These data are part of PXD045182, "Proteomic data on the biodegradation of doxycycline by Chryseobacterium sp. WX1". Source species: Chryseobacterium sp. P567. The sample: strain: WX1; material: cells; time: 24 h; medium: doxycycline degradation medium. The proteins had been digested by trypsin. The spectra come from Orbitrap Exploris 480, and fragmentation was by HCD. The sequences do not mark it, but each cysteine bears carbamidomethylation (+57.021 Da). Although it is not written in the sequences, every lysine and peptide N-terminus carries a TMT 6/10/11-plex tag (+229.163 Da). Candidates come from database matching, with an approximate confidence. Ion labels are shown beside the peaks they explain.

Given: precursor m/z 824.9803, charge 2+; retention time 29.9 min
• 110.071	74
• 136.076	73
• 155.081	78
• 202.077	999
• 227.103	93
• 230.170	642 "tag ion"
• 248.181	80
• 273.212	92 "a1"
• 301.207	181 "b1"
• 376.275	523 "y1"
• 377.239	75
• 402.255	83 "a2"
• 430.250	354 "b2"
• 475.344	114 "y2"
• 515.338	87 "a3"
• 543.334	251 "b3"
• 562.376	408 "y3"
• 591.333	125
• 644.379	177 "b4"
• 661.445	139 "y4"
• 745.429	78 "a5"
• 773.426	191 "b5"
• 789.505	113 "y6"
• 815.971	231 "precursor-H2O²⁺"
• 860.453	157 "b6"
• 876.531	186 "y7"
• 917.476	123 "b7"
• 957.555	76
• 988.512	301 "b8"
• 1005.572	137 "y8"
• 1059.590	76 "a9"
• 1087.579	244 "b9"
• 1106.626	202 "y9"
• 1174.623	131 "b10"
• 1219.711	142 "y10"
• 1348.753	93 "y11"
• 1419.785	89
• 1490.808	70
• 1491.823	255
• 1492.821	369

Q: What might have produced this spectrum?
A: {"AELTESGAVSVK": "high"}

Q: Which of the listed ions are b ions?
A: b1, b2, b3, b4, b5, b6, b7, b8, b9 and b10.

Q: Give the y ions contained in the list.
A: y1, y2, y3, y4, y6, y7, y8, y9, y10 and y11.

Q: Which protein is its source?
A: Phosphoenolpyruvate carboxykinase (ATP) (pckA, A0A1Z3W7W2, Chryseobacterium indologenes), residues 45 to 56 (shared; other genes: 1).

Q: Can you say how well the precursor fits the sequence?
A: theoretical_mz=824.9797; error=+0.7 ppm.